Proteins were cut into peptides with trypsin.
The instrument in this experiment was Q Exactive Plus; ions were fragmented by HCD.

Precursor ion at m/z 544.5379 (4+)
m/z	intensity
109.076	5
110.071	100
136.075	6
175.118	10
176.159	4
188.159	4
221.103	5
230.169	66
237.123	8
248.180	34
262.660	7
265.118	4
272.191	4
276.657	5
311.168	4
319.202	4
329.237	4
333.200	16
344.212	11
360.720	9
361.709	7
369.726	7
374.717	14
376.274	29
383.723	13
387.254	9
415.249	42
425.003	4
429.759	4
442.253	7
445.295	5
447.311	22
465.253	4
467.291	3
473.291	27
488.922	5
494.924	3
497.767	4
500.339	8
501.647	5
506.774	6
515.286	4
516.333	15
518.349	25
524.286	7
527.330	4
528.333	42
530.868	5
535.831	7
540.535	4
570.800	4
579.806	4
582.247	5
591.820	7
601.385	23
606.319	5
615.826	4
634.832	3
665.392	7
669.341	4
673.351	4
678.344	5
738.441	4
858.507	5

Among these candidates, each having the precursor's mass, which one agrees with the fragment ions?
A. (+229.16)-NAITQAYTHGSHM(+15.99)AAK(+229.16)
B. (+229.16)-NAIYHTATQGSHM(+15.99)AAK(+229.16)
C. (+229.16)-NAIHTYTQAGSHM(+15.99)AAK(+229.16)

C
Counting the matched b and y ions gives 8 for A, 9 for B and 11 for C.

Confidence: confident
Peak annotations: imm H (110.071), imm Y (136.075), intact tag (230.169), int. TY-28 (237.123), int. TY (265.118), b4^2 (333.200), b1 (344.212), b5-18^2 (374.717), y1 (376.274), b5^2 (383.723), a2 (387.254), b2 (415.249), y2 (447.311), b6^2 (465.253), a3 (500.339), b7-18^2 (506.774), y3 (518.349), b3 (528.333), b8-18^2 (570.800), b8^2 (579.806), y4-64 (601.385), b9-18^2 (606.319), b10-18^2 (634.832), b4 (665.392), b11-18^2 (678.344), y5-64 (738.441)